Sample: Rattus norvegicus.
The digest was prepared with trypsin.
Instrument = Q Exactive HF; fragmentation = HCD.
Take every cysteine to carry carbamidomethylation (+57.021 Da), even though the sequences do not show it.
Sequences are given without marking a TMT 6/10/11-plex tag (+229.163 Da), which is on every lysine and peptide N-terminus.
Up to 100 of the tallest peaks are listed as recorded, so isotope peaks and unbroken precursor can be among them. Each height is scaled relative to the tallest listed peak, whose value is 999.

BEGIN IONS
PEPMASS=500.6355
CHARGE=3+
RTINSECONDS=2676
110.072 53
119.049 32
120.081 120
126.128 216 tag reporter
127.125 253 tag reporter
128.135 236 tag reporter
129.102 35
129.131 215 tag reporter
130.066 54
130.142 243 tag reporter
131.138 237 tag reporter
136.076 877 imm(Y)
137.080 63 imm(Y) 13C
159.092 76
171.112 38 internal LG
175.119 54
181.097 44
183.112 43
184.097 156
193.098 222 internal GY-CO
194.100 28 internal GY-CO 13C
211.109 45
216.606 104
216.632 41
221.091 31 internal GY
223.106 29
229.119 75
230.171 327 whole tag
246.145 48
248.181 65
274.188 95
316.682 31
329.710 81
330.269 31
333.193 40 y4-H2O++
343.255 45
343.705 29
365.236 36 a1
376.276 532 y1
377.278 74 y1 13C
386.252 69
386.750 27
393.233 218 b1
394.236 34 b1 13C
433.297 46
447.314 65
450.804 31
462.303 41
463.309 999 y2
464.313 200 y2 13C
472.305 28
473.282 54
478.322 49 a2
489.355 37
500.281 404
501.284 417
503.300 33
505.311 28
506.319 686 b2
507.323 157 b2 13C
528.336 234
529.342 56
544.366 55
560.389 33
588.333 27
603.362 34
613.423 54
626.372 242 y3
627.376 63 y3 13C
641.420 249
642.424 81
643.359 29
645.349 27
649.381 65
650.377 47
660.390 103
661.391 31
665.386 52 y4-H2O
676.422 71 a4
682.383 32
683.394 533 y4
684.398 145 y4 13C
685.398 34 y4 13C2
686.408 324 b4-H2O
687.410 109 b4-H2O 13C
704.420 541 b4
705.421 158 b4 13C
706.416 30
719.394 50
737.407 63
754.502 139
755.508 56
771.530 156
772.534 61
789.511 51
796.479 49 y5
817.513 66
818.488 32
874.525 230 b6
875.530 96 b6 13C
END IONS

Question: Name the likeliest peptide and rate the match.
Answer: YLPTLGYSK, probability 99%

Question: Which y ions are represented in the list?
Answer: y1, y2, y3, y4 and y5.